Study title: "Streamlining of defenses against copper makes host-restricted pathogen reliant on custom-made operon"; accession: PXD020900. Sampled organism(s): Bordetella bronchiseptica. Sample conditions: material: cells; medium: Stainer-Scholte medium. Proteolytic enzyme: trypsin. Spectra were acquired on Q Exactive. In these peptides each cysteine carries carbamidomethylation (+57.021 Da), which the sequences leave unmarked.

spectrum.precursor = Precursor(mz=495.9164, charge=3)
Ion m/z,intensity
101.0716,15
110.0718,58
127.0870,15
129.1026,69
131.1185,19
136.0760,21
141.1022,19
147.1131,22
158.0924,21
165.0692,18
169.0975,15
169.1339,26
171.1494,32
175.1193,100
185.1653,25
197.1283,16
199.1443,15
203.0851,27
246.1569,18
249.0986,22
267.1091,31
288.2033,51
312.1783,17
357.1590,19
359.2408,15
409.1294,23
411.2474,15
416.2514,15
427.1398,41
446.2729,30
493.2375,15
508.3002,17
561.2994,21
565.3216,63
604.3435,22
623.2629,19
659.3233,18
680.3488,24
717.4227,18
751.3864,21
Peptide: APLREGADDDSLAR (0.90)
PTMs: none | Theoretical neutral mass: 1484.7219 Da | Share of listed intensity explained: 24% | Backbone bonds with an ion: 6 of 13 | Protein: GTP 3',8-cyclase (moaA, A0A0H3LSN1) | Organism: Bordetella bronchiseptica | Order taken from the database: A1-P2, L3-D9
Explained peaks: 141.10 a2 | 158.09 y1-NH3 | 169.10 b2 | 175.12 y1 | 246.16 y2 | 359.24 y3 | 446.27 y4 | 561.30 y5 | 659.32 y12 2+
Likely also present: EHCPVLADGPVHR (3+), giving 267.11 b2 | 312.18 y2 | 411.25 y3 | 427.14 b3 | 508.30 y4 | 565.32 y5 | 623.26 b5 | 680.35 y6 | 751.39 y7